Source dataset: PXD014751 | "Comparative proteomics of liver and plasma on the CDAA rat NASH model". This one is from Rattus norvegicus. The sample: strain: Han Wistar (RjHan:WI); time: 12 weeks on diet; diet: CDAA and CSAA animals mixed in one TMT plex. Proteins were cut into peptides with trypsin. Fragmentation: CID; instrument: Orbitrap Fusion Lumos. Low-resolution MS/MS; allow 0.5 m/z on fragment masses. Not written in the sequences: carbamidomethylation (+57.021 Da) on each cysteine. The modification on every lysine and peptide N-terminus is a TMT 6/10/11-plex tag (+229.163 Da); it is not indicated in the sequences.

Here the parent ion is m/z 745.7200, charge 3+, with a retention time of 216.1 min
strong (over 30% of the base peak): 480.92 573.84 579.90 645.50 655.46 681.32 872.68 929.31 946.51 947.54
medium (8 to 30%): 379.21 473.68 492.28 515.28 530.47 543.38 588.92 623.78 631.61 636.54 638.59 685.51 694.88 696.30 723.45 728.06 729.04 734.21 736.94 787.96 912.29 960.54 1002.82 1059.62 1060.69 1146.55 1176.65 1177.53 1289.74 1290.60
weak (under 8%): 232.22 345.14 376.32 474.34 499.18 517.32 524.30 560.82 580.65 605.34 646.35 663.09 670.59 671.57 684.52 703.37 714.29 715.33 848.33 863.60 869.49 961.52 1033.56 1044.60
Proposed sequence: TIVCQESELPDELLFGR 0.99
Mods: only the fixed ones
Formula: C95[13C]4H160N23[15N]O32S
Calculated monoisotopic mass: 2234.1456 Da
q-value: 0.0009
Neutral mass: 2234.138 Da
Order taken from the database: T1-V3, C4-E6, P10-E12, G16-R17
Annotation: 232.22 y2; 379.21 y3; 473.68 y8++; 480.92 b6++; 492.28 y4; 524.30 b7++; 530.47 y9++; 543.38 b3; 579.90 b8-H2O++; 588.92 b8++; 605.34 y5; 636.54 b9-H2O++; 638.59 y11++; 645.50 b9++; 863.60 b13-H2O++; 872.68 b13++; 929.31 b14++; 946.51 y8; 947.54 y8 isotope; 960.54 b6; 961.52 b6 isotope; 1002.82 b15++; 1059.62 y9; 1060.69 y9 isotope; 1176.65 b8; 1177.53 b8 isotope; 1289.74 b9; 1290.60 b9 isotope